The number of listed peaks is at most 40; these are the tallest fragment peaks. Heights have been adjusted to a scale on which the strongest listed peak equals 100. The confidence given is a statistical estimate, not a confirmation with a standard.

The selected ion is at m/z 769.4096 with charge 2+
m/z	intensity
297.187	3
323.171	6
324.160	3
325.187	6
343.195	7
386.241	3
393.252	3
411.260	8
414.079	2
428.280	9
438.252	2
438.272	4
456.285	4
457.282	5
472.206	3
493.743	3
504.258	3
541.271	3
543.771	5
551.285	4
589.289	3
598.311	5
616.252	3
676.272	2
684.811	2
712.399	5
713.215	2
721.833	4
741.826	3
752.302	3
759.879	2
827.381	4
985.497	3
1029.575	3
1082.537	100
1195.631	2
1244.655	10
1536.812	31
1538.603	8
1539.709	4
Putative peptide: AASILPPGAQQPTMR (0.80) or something else (0.20)
Neutral mass: 1536.805 Da
Matched peaks:
297.187	3	unknown
323.171	6	int PPGA
324.160	3	unknown
325.187	6	b4-H2O
343.195	7	b4
386.241	3	unknown
393.252	3	unknown
411.260	8	int SILP
414.079	2	unknown
428.280	9	unknown
438.252	2	unknown
438.272	4	b5-H2O
456.285	4	b5
457.282	5	unknown
472.206	3	unknown
493.743	3	unknown
504.258	3	y4
541.271	3	unknown
543.771	5	unknown
551.285	4	unknown
589.289	3	unknown
598.311	5	y11++
616.252	3	unknown
676.272	2	unknown
684.811	2	unknown
712.399	5	unknown
713.215	2	unknown
721.833	4	unknown
741.826	3	unknown
752.302	3	unknown
759.879	2	unknown
827.381	4	unknown
985.497	3	y9
1029.575	3	unknown
1082.537	100	y10
1195.631	2	y11
1244.655	10	unknown
1536.812	31	unknown
1538.603	8	unknown
1539.709	4	unknown

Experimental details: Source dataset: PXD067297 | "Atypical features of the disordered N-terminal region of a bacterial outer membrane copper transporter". The sample was sourced from Caulobacter vibrioides NA1000. The sample: strain: NA1000; medium: PYE. Proteins were digested with trypsin. Note that the instrument was timsTOF Pro.